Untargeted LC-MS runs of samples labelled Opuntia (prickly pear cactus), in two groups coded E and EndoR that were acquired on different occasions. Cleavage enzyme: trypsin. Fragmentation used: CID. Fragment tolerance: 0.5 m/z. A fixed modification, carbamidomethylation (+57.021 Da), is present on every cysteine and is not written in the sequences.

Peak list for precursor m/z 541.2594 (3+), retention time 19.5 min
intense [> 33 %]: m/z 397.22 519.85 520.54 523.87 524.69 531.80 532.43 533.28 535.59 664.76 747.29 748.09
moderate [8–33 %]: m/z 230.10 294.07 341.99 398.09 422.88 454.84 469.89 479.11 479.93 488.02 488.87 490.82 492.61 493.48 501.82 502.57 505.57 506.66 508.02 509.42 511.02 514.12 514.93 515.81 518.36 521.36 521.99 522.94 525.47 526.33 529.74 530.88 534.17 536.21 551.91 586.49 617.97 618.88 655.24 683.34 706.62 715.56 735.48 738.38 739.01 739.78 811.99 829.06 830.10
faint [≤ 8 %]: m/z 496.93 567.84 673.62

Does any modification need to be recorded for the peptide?
Yes. The peptide carries the following: oxidation on M12.

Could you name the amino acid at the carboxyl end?
K = lysine.

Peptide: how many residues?
The peptide has 13 residues.

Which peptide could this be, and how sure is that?
KEETPEDLKEEM(ox)K
ID confidence: 99%

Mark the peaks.
y2 294.07, y6^2+ 397.22, y7^2+ 454.84, y9^2+ 567.84, y12^2+ 747.29, b11^2+ 664.76, y11-18^2+ 673.62, a2 230.10, b12^2+ or y12-18^2+ 738.38